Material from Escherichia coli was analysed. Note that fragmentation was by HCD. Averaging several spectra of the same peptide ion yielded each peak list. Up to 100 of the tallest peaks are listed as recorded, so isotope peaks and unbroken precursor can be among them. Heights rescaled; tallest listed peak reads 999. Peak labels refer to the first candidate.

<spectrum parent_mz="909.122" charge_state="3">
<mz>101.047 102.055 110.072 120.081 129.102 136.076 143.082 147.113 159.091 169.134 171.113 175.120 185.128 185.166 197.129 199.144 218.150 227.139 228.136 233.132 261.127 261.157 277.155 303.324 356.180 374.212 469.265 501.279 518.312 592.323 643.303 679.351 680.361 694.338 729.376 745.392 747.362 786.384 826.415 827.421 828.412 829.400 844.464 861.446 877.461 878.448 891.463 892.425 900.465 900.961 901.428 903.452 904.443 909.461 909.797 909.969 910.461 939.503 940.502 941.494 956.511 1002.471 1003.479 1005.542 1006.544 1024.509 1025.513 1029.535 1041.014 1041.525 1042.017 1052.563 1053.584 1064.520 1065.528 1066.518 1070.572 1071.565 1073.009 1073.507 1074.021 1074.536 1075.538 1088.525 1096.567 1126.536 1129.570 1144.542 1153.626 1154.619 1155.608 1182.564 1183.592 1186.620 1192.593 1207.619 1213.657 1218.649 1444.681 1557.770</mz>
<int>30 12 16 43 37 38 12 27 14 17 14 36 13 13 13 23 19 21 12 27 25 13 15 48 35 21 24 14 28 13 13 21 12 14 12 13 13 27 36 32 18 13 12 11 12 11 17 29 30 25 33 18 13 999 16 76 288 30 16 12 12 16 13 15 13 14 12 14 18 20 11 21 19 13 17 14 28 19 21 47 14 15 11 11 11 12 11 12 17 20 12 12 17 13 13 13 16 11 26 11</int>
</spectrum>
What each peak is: imm F = 120.081, y1 = 175.120, y7 = 826.415, y7 13C = 827.421, y8 = 939.503, b8 = 900.465, b10 = 1070.572, y3 = 374.212, y6 = 679.351, y9 = 1052.563, y20-NH3²⁺ = 1154.619, b10 13C = 1071.565, y14²⁺ = 828.412, p-NH3³⁺ = 903.452, y10 = 1153.626, y8 13C = 940.502, y5 = 592.323, y16-H2O²⁺ = 904.443, b6 = 643.303, y6 13C = 680.361, imm E = 102.055, b2 = 143.082, y8 13C2 = 941.494, y21-H2O²⁺ = 1218.649
Shortlist:
- AAEELEKEGINC(cam)N(deam)LTLLFSFAQAR 0.65
- AAEELEKEGIN(deam)C(cam)NLTLLFSFAQAR 0.30
Species: Escherichia coli